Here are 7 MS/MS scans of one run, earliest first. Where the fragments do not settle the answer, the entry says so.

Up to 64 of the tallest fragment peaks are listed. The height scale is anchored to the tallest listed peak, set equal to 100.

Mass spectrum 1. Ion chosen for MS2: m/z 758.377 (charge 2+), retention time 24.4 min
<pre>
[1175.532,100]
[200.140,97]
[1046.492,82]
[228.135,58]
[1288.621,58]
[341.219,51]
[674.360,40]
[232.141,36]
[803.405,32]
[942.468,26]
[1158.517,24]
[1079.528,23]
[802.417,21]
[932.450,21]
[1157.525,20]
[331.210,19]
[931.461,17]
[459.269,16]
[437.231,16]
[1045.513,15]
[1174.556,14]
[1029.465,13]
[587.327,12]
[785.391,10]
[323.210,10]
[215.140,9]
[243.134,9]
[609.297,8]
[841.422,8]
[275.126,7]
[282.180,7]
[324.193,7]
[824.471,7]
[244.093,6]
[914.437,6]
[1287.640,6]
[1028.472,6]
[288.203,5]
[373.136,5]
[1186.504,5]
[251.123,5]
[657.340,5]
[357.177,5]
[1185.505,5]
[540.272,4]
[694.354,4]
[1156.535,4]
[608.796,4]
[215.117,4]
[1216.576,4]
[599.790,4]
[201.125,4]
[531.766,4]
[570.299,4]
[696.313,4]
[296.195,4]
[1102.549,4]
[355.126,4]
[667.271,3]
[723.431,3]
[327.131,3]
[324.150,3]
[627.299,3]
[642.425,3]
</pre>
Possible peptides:
1) NLLENEQ(deam)SQQVGR [more likely than not]
2) NLLEN(deam)EQSQQVGR [less likely]
Protein: Apolipophorin isoform X1 (LOC113521068, A0A6J1X726)
Annotation, taking the likeliest candidate:
<pre>
[1175.532,100] y10
[200.140,97] a2
[1046.492,82] y9
[228.135,58] b2
[1288.621,58] y11
[341.219,51] b3
[674.360,40] y6
[232.141,36] y2
[803.405,32] y7
[942.468,26] ?
[1158.517,24] y10-NH3
[1079.528,23] ?
[802.417,21] ?
[932.450,21] y8
[1157.525,20] y10-H2O
[331.210,19] y3
[931.461,17] ?
[459.269,16] y4
[437.231,16] ?
[1045.513,15] ?
[1174.556,14] ?
[1029.465,13] y9-NH3
[587.327,12] y5
[785.391,10] y7-H2O
[323.210,10] b3-H2O
[215.140,9] internal-LE-CO
[243.134,9] internal-LE
[609.297,8] ?
[841.422,8] ?
[275.126,7] ?
[282.180,7] ?
[324.193,7] b3-NH3
[824.471,7] ?
[244.093,6] internal-EN
[914.437,6] y8-H2O
[1287.640,6] ?
[1028.472,6] y9-H2O
[288.203,5] ?
[373.136,5] internal-ENE
[1186.504,5] ?
[251.123,5] ?
[657.340,5] y6-NH3
[357.177,5] internal-LEN
[1185.505,5] ?
[540.272,4] ?
[694.354,4] ?
[1156.535,4] ?
[608.796,4] ?
[215.117,4] y2-NH3
[1216.576,4] ?
[599.790,4] ?
[201.125,4] ?
[531.766,4] ?
[570.299,4] y5-NH3
[696.313,4] ?
[296.195,4] ?
[1102.549,4] ?
[355.126,4] internal-ENE-H2O
[667.271,3] ?
[723.431,3] ?
[327.131,3] ?
[324.150,3] ?
[627.299,3] ?
[642.425,3] ?
</pre>

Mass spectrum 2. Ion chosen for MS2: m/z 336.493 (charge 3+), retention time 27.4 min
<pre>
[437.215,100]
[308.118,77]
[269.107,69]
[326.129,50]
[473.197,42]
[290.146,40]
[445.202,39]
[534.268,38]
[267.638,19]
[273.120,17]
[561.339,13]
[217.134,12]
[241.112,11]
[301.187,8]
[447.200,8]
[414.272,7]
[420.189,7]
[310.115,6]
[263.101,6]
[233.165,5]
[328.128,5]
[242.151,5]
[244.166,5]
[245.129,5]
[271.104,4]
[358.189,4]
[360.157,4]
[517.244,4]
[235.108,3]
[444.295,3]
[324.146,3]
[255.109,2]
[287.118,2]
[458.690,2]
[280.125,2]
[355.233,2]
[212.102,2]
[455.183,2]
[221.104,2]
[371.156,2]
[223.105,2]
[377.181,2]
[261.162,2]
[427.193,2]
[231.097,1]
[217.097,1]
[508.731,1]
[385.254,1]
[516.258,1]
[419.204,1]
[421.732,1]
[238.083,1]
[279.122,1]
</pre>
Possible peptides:
1) HMGFPFDR picked at isotope +1 [almost certain]
Order not fixed by the main ion series: H1-M2, D7-R8
Annotation:
<pre>
[437.215,100] y3
[308.118,77] b3-H2O
[269.107,69] b2
[326.129,50] b3
[473.197,42] b4
[290.146,40] y2
[445.202,39] a4
[534.268,38] y4
[267.638,19] y4^2
[273.120,17] y2-NH3
[561.339,13] ?
[217.134,12] internal-FP-CO
[241.112,11] a2
[301.187,8] ?
[447.200,8] ?
[414.272,7] ?
[420.189,7] y3-NH3
[310.115,6] ?
[263.101,6] internal-FD
[233.165,5] ?
[328.128,5] ?
[242.151,5] ?
[244.166,5] ?
[245.129,5] internal-FP
[271.104,4] ?
[358.189,4] ?
[360.157,4] internal-PFD
[517.244,4] y4-NH3
[235.108,3] internal-FD-CO
[444.295,3] ?
[324.146,3] ?
[255.109,2] ?
[287.118,2] ?
[458.690,2] ?
[280.125,2] ?
[355.233,2] ?
[212.102,2] ?
[455.183,2] b4-H2O
[221.104,2] ?
[371.156,2] ?
[223.105,2] ?
[377.181,2] ?
[261.162,2] ?
[427.193,2] ?
[231.097,1] ?
[217.097,1] ?
[508.731,1] ?
[385.254,1] ?
[516.258,1] y4-H2O
[419.204,1] y3-H2O
[421.732,1] ?
[238.083,1] ?
[279.122,1] ?
</pre>

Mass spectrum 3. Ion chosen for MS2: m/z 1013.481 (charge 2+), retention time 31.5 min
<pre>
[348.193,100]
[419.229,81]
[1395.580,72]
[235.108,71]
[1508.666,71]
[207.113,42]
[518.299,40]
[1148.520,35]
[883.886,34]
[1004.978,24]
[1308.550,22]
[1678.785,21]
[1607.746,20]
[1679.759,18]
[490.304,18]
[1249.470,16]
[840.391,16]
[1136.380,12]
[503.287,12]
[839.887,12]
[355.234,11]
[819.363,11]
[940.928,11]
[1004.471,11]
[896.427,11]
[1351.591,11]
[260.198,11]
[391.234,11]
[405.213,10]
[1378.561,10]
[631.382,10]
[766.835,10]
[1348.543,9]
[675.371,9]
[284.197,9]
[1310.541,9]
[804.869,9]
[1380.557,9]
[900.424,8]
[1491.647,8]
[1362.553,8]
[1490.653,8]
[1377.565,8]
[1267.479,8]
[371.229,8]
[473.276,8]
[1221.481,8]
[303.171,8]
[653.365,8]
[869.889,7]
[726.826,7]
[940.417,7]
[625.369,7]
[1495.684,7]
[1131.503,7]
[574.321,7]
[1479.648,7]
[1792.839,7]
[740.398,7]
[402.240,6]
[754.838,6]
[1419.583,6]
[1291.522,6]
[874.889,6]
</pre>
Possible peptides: no reliable match

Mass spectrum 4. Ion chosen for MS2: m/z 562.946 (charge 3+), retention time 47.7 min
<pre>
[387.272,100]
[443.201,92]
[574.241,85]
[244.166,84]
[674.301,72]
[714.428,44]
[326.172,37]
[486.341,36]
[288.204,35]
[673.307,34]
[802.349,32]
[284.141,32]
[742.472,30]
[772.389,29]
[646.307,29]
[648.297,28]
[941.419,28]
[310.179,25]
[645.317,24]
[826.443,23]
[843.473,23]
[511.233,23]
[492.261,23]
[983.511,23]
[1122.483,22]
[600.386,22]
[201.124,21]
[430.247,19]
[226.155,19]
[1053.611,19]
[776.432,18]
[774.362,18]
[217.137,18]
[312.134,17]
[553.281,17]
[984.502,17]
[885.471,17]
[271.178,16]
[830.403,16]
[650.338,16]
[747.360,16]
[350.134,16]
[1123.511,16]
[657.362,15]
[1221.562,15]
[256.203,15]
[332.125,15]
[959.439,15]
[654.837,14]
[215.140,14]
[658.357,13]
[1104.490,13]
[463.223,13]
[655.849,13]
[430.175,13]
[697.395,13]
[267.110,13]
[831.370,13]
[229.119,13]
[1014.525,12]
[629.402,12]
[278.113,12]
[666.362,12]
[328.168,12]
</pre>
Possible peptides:
1) (cam)-RNDMVEIDSFLYK [more likely than not]
2) RND(cam)MVEIDSFLYK [less likely]
Annotation, taking the likeliest candidate:
<pre>
[387.272,100] ?
[443.201,92] b3
[574.241,85] b4
[244.166,84] ?
[674.301,72] ?
[714.428,44] ?
[326.172,37] ?
[486.341,36] ?
[288.204,35] ?
[673.307,34] b5
[802.349,32] b6
[284.141,32] ?
[742.472,30] ?
[772.389,29] y6
[646.307,29] ?
[648.297,28] ?
[941.419,28] ?
[310.179,25] y2
[645.317,24] a5
[826.443,23] ?
[843.473,23] ?
[511.233,23] ?
[492.261,23] ?
[983.511,23] ?
[1122.483,22] ?
[600.386,22] ?
[201.124,21] ?
[430.247,19] ?
[226.155,19] ?
[1053.611,19] ?
[776.432,18] ?
[774.362,18] a6
[217.137,18] ?
[312.134,17] ?
[553.281,17] ?
[984.502,17] ?
[885.471,17] y7
[271.178,16] ?
[830.403,16] ?
[650.338,16] ?
[747.360,16] ?
[350.134,16] internal-DSF
[1123.511,16] ?
[657.362,15] y5
[1221.562,15] ?
[256.203,15] ?
[332.125,15] internal-DSF-H2O
[959.439,15] ?
[654.837,14] ?
[215.140,14] ?
[658.357,13] ?
[1104.490,13] ?
[463.223,13] internal-IDSF
[655.849,13] ?
[430.175,13] ?
[697.395,13] ?
[267.110,13] ?
[831.370,13] ?
[229.119,13] ?
[1014.525,12] y8
[629.402,12] ?
[278.113,12] ?
[666.362,12] ?
[328.168,12] b2
</pre>

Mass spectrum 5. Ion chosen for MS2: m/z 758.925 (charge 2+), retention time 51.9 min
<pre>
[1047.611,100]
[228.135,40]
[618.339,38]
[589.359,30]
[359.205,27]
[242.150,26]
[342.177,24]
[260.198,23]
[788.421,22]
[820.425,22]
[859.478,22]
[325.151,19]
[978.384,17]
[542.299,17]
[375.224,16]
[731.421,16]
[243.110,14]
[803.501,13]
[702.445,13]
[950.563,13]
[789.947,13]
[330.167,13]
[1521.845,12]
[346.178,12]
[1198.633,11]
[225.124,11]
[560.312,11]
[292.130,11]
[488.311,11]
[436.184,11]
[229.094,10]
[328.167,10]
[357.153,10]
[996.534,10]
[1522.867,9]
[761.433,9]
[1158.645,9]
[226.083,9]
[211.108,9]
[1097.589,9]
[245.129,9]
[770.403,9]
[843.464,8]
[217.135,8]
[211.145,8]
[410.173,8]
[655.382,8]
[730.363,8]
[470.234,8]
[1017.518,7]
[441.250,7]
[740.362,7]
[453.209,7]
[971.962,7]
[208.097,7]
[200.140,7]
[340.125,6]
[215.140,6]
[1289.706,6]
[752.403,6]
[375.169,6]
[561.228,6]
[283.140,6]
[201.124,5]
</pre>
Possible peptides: no confident match

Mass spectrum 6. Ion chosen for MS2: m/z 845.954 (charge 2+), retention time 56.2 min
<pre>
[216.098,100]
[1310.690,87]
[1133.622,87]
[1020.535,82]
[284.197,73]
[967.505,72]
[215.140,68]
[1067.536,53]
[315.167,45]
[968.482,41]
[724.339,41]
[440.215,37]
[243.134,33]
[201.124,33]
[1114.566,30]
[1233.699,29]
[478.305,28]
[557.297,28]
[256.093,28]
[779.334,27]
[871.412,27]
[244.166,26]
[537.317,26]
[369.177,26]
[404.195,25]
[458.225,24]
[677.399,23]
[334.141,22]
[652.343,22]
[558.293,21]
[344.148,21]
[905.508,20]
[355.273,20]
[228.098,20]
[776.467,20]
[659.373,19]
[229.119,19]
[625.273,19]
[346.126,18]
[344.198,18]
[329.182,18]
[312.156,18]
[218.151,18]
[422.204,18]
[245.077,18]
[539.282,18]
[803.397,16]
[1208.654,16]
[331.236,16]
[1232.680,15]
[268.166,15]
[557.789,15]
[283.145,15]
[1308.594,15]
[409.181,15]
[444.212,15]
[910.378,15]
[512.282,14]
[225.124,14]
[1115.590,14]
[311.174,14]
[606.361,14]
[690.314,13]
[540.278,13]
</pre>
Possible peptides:
1) EISQVIN(deam)EVAQFLAK picked at isotope +1 [highly likely]
Protein: Apolipophorin isoform X1 (LOC113521068, A0A6J1X726)
Order not fixed by the main ion series: E1-I2, S3-Q4, A14-K15
Annotation:
<pre>
[216.098,100] ?
[1310.690,87] ?
[1133.622,87] y10
[1020.535,82] y9
[284.197,73] ?
[967.505,72] ?
[215.140,68] a2
[1067.536,53] b10-NH3
[315.167,45] internal-SQV
[968.482,41] ?
[724.339,41] ?
[440.215,37] b4-H2O
[243.134,33] b2
[201.124,33] y2-NH3
[1114.566,30] ?
[1233.699,29] ?
[478.305,28] y4
[557.297,28] b5
[256.093,28] ?
[779.334,27] ?
[871.412,27] ?
[244.166,26] ?
[537.317,26] ?
[369.177,26] ?
[404.195,25] ?
[458.225,24] b4
[677.399,23] y6
[334.141,22] ?
[652.343,22] ?
[558.293,21] ?
[344.148,21] internal-N(deam)EV
[905.508,20] y8
[355.273,20] ?
[228.098,20] ?
[776.467,20] y7
[659.373,19] ?
[229.119,19] ?
[625.273,19] ?
[346.126,18] ?
[344.198,18] ?
[329.182,18] internal-ISQ
[312.156,18] b3-H2O
[218.151,18] y2
[422.204,18] ?
[245.077,18] ?
[539.282,18] b5-H2O
[803.397,16] ?
[1208.654,16] ?
[331.236,16] y3
[1232.680,15] y11
[268.166,15] ?
[557.789,15] ?
[283.145,15] ?
[1308.594,15] ?
[409.181,15] ?
[444.212,15] ?
[910.378,15] ?
[512.282,14] ?
[225.124,14] b2-H2O
[1115.590,14] ?
[311.174,14] internal-ISQ-H2O
[606.361,14] y5
[690.314,13] ?
[540.278,13] ?
</pre>

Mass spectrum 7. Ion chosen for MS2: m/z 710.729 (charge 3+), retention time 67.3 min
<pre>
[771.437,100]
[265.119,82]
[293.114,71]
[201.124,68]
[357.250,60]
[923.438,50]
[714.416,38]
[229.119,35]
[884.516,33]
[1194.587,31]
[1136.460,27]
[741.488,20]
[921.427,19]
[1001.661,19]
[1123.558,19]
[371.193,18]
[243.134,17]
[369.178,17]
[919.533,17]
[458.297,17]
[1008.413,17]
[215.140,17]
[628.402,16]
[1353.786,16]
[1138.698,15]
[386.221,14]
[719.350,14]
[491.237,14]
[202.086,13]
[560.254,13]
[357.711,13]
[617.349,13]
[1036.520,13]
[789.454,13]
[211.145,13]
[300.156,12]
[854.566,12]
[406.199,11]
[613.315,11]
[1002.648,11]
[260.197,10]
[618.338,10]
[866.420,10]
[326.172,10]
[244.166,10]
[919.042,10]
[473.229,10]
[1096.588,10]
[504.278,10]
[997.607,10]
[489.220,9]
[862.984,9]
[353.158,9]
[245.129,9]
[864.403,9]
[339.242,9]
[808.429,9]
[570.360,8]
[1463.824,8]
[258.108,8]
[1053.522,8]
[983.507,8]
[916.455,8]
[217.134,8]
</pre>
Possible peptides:
1) YELEQISQHFILGLTPLK picked at isotope +1 [highly likely]
2) YELEQ(deam)ISQHFILGLTPLK [less likely]
Protein: Apolipoprotein D-like (LOC113510478, A0A6J1W9L8)
Order not fixed by the main ion series: Y1-E2, E4-I6, S7-Q8, H9-F10, G13-L14, L17-K18
Annotation, taking the likeliest candidate:
<pre>
[771.437,100] ?
[265.119,82] a2
[293.114,71] b2
[201.124,68] ?
[357.250,60] y3
[923.438,50] ?
[714.416,38] ?
[229.119,35] ?
[884.516,33] ?
[1194.587,31] ?
[1136.460,27] ?
[741.488,20] y7
[921.427,19] ?
[1001.661,19] ?
[1123.558,19] ?
[371.193,18] internal-LEQ
[243.134,17] ?
[369.178,17] ?
[919.533,17] ?
[458.297,17] y4
[1008.413,17] ?
[215.140,17] ?
[628.402,16] y6
[1353.786,16] y12
[1138.698,15] y10
[386.221,14] ?
[719.350,14] ?
[491.237,14] ?
[202.086,13] ?
[560.254,13] ?
[357.711,13] ?
[617.349,13] ?
[1036.520,13] ?
[789.454,13] y14-NH3^2
[211.145,13] ?
[300.156,12] ?
[854.566,12] y8
[406.199,11] b3
[613.315,11] ?
[1002.648,11] ?
[260.197,10] y2
[618.338,10] ?
[866.420,10] ?
[326.172,10] ?
[244.166,10] ?
[919.042,10] y16^2
[473.229,10] ?
[1096.588,10] ?
[504.278,10] ?
[997.607,10] ?
[489.220,9] ?
[862.984,9] ?
[353.158,9] internal-SQH
[245.129,9] ?
[864.403,9] ?
[339.242,9] y3-H2O
[808.429,9] ?
[570.360,8] ?
[1463.824,8] ?
[258.108,8] ?
[1053.522,8] ?
[983.507,8] ?
[916.455,8] ?
[217.134,8] ?
</pre>

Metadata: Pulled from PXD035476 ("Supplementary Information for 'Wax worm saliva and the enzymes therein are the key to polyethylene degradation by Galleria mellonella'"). Sample species: Galleria mellonella. Experimental condition: material: saliva; time: larva; medium: beeswax. The digestion used trypsin. Note that the instrument was Q Exactive HF.